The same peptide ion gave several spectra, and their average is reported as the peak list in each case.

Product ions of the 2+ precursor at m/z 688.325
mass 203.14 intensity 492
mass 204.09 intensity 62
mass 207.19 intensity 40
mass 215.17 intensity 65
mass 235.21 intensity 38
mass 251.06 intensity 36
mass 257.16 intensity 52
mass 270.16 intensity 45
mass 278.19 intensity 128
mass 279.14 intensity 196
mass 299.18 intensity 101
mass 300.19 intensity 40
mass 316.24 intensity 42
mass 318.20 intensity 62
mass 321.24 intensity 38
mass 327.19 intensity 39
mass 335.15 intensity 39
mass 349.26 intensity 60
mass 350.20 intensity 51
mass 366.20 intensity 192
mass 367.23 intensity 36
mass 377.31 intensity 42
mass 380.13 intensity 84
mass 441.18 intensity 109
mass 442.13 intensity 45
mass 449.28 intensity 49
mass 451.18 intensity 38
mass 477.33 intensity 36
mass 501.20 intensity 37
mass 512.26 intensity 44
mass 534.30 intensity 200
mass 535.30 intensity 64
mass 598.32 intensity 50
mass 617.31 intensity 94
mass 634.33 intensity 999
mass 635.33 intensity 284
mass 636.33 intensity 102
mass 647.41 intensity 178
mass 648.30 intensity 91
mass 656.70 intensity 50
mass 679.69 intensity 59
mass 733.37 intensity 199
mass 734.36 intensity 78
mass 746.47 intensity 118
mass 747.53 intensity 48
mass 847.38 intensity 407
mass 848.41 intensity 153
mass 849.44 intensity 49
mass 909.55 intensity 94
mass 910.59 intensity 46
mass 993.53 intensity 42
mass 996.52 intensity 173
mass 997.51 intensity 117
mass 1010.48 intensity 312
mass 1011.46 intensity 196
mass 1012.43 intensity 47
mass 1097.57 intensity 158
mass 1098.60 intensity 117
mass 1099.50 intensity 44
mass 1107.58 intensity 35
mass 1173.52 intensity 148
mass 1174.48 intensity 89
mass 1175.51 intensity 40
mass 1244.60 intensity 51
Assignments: 278.19 (y2 +MK), 349.26 (y3 +A), 477.33 (y4 +Q), 534.30 (y5 +G), 647.41 (y6 +I), 746.47 (y7 +V), 909.55 (y8 +Y), 996.52 (y9 +S), 1097.57 (y10 +T), 1244.60 (y11 +M[+15.9949]), 279.14 (b2 +MM[+15.9949]), 380.13 (b3 +T), 449.28 (b4-H2O), 1010.48 (b9-NH3), 251.06 (a2), 535.30 (y5+i), 648.30 (y6+i), 747.53 (y7+i), 910.59 (y8+i), 997.51 (y9+i), 1011.46 (b9-NH3+i)
Proposed sequence: MM[+15.9949]TSYVIGQAMK
Estimated probability: 0.60
Also possible: M[+15.9949]MTSYVIGQAMK [0.40]

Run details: Species: Escherichia coli. MS/MS fragmentation: HCD. Fragment masses are of low resolution, good to about 0.5 m/z.